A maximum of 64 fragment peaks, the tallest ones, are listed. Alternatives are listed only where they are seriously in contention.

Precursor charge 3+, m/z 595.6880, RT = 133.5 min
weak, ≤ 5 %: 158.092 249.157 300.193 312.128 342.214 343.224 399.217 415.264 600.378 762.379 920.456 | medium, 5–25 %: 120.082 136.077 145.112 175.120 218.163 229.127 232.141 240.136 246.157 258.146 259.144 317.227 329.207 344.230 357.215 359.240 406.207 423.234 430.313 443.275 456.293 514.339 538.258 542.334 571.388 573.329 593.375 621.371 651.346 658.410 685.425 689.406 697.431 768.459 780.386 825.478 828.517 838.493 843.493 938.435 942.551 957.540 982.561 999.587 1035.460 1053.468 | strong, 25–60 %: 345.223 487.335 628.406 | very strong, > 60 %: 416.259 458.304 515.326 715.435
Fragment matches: 715.435 [y7], 515.326 [b4], 416.259 [b3], 458.304 [y4], 487.335 [a4], 628.406 [b5], 246.157 [b1], 658.410 [y6], 359.240 [b2], 957.540 [b9], 828.517 [y8], 685.425 [b6], 175.120 [y1], 229.127 [y2-17], 571.388 [y5], 697.431 [y7-18], 999.587 [y10], 218.163 [a1], 982.561 [y10-17], 843.493 [b8], 825.478 [b8-18], 768.459 [b7-18], 942.551 [y9], 342.214 [y3-17], 158.092 [y1-17]
What it could be:
#1 (itraq4)-TLGVIGTGNIGSLVIAR | 0.99
Modified residues: an iTRAQ 4-plex tag on the N-terminus
Theoretical neutral mass: 1784.0642 Da
Precursor mass error: -12.3 ppm
Protein: D-3-phosphoglycerate dehydrogenase (DN052_02495, A0A2W1K4Z2)
Location: 142-158
Organism: Acidithiobacillus ferrooxidans
Residues whose order the peaks leave open: V14-A16

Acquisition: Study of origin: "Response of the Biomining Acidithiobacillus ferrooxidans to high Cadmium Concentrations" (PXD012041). Organism: Acidithiobacillus ferrooxidans ATCC 53993. Conditions of this sample: strain: ATCC 53993; material: cells; itraq mix: control (114), adapted to 100 mM CdSO4 (115), 60 min shock in 75 mM CdSO4 (116). The peptides come from proteins digested with trypsin. Instrument of acquisition: TripleTOF 5600.